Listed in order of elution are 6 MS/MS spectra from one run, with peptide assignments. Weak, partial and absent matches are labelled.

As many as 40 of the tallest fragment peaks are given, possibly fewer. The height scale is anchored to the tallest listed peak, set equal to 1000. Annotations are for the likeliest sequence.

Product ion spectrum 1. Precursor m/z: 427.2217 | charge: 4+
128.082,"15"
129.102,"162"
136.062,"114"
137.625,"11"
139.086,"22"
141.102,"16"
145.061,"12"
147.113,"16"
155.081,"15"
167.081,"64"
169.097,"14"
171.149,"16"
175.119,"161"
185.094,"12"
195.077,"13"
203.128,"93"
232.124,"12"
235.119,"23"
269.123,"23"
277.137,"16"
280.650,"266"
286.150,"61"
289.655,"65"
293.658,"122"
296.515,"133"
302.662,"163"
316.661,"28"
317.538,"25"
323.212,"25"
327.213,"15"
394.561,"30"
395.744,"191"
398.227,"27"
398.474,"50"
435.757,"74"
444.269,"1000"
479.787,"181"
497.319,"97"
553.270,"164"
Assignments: {"y(1) +R": 175.119, "y(4) +PPK": 497.319, "y(5)(2+) +R": 327.213, "y(6)(2+) +H": 395.744, "y(7)(2+) +P": 444.269, "y(7)(3+)": 296.515, "y(8)(2+) +A": 479.787, "b(2) +ER": 286.150, "y(7)-NH3(2+)": 435.757, "b(2)-NH3": 269.123, "b(5)-H3PO4": 553.270, "b(5)-H3PO4(2+)": 277.137, "internal-PA-CO": 141.102, "internal-PA": 169.097, "internal-PH": 235.119}
Sequences that fit:
1. ERPTS(ph)PAPHRPPKR, probability 0.80
2. ERPT(ph)SPAPHRPPKR, probability 0.20
Observed mass: 1704.858 Da

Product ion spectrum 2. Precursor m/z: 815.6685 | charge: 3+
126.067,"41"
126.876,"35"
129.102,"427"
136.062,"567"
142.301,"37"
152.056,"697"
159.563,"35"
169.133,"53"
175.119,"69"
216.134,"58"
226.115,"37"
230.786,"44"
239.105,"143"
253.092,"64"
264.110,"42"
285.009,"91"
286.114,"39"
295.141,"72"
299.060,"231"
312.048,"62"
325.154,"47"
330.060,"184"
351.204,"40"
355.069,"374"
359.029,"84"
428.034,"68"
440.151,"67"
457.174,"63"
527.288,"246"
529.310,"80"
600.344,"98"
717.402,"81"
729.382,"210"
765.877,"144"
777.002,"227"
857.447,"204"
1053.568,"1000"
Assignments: {"y(1) +R": 175.119, "y(5)": 529.310, "y(6) +A": 600.344, "y(7) +E": 729.382, "y(8) +Q": 857.447, "y(10) +PV": 1053.568, "y(10)(2+)": 527.288}
Sequences that fit:
1. HT(ph)SC(cam)SSAGNDS(ph)KPVQEAPSVAR, probability 0.10
2. HT(ph)SC(cam)SS(ph)AGNDSKPVQEAPSVAR, probability 0.10
3. HT(ph)SC(cam)S(ph)SAGNDSKPVQEAPSVAR, probability 0.10
4. HTSC(cam)S(ph)SAGNDS(ph)KPVQEAPSVAR, probability 0.10
Observed mass: 2443.984 Da

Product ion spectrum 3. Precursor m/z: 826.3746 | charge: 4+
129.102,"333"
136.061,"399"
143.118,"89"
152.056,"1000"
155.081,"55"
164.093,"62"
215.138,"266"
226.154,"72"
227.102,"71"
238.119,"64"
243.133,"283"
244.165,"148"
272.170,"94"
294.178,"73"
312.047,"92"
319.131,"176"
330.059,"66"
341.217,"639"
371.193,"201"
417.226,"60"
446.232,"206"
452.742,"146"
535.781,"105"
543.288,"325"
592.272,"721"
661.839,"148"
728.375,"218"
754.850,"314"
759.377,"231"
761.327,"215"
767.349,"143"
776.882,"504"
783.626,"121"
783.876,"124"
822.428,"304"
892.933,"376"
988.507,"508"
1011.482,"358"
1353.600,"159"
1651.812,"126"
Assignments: {"y(2) +PK": 244.165, "y(3) +P": 341.217, "y(8)": 822.428, "y(11)(2+) +PPS(ph)": 592.272, "y(25)(2+)": 1353.600, "b(2) +LE": 243.133, "b(3) +Q": 371.193, "b(16)(2+)": 892.933, "y(1)-H2O": 129.102, "y(2)-H2O": 226.154, "y(9)-H3PO4(2+)": 446.232, "y(10)-H3PO4": 988.507, "y(11)-H3PO4(2+)": 543.288, "b(19)-H3PO4(2+)": 1011.482, "a(2)": 215.138, "internal-PE": 227.102}
Sequences that fit:
1. LEQPEEDKYSKPTAPAPS(ph)APPS(ph)PSAPEPPK, probability 0.75
2. LEQPEEDKYS(ph)KPTAPAPSAPPS(ph)PSAPEPPK, probability 0.05
3. LEQPEEDKYSKPT(ph)APAPSAPPS(ph)PSAPEPPK, probability 0.05
Observed mass: 3301.469 Da

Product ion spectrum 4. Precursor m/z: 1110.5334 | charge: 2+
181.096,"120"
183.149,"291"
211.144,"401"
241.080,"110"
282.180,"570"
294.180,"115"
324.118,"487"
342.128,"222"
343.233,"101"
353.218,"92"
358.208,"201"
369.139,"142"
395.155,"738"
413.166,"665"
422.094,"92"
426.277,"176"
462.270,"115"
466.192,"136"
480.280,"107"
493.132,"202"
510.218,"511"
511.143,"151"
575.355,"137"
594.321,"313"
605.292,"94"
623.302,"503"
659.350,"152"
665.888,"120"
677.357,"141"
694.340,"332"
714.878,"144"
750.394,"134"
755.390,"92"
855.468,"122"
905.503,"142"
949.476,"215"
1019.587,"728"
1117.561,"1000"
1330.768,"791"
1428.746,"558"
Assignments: {"y(3) +PVK": 343.233, "y(8)": 949.476, "y(10) +PA": 1117.561, "y(13) +PTI": 1428.746, "y(13)(2+)": 714.878, "y(14)(2+) +A": 750.394, "y(16)(2+) +PL": 855.468, "b(4)": 511.143, "y(4)-H3PO4": 426.277, "y(10)-H3PO4": 1019.587, "y(13)-H3PO4": 1330.768, "y(13)-H3PO4(2+)": 665.888, "b(2)-H3PO4": 241.080, "b(3)-H3PO4": 342.128, "b(3)-H2O": 422.094, "b(4)-H3PO4": 413.166, "b(4)-H2O": 493.132, "b(5)-H3PO4": 510.218, "b(6)-H3PO4": 623.302, "b(7)-H3PO4": 694.340, "internal-PL-CO": 183.149, "internal-PL": 211.144, "internal-APL": 282.180, "internal-APLA": 353.218, "internal-PLAPT": 480.280, "internal-PAPAEK": 594.321}
Sequences that fit:
1. (ac)-S(ph)ETAPLAPTIPAPAEKT(ph)PVK, probability 0.95
Calculated monoisotopic mass: 2219.0528 Da; Precursor mass error: -0.2 ppm; Observed mass: 2219.052 Da

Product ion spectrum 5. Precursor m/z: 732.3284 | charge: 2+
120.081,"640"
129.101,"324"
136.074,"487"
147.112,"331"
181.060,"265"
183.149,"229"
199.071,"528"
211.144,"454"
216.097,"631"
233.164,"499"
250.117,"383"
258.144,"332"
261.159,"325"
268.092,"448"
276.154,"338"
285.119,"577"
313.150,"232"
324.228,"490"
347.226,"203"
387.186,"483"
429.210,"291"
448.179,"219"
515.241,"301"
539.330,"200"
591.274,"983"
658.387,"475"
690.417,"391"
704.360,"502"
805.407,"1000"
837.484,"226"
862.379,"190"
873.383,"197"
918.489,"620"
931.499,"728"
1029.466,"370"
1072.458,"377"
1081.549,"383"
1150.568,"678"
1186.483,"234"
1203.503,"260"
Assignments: {"y(1) +K": 147.112, "y(2) +E": 276.154, "y(4) +WE": 591.274, "y(5) +L": 704.360, "y(6) +T": 805.407, "y(7) +L": 918.489, "y(8) +Y": 1081.549, "b(2) +SQ": 216.097, "b(7)": 873.383, "y(1)-H2O": 129.101, "y(2)-H2O": 258.144, "y(3)-H2O": 387.186, "y(9)-H3PO4": 1150.568, "b(2)-NH3": 199.071, "b(3)-H3PO4": 285.119, "b(4)-H3PO4": 448.179, "internal-LWE": 429.210, "Imm-Y": 136.074}
Sequences that fit:
1. SQS(ph)YLTLWEEK, probability 0.99
Calculated monoisotopic mass: 1462.6381 Da; Precursor mass error: +2.8 ppm; Observed mass: 1462.642 Da

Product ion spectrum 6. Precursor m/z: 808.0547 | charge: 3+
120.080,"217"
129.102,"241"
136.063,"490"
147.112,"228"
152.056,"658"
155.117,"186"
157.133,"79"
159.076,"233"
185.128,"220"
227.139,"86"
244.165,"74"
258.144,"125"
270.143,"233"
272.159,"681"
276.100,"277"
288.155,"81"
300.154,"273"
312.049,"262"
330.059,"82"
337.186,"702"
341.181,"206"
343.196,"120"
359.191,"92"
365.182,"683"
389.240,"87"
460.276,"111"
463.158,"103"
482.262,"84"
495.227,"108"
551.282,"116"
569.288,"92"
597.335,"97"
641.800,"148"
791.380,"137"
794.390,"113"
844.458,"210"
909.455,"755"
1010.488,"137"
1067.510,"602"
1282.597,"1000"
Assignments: {"y(1) +K": 147.112, "y(3) +LE": 389.240, "y(4) +A": 460.276, "y(5) +H": 597.335, "b(2) +TG": 159.076, "b(3) +I": 272.159, "b(4) +A": 343.196, "y(1)-H2O": 129.102, "y(2)-H2O": 258.144, "y(9)-H3PO4": 1010.488, "y(10)-H3PO4": 1067.510, "y(12)-H3PO4": 1282.597, "y(12)-H3PO4(2+)": 641.800, "y(15)-H3PO4(2+)": 791.380, "a(3)": 244.165, "internal-SSI-H2O": 270.143, "internal-SSI": 288.155, "internal-LDA": 300.154, "internal-IASS": 359.191}
Sequences that fit:
1. TGIASSILDAISQGSES(ph)QHALEK, probability 0.60
2. TGIASSILDAISQGS(ph)ESQHALEK, probability 0.35
Observed mass: 2421.142 Da

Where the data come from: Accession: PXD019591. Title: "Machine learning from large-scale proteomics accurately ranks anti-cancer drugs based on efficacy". The sample was obtained from Homo sapiens. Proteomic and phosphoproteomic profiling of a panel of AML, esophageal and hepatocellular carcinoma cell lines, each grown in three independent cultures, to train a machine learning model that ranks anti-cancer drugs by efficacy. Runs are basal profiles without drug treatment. Experimental condition: material: cancer cell line. The proteins were cleaved with trypsin. MS/MS acquired on Q Exactive Plus.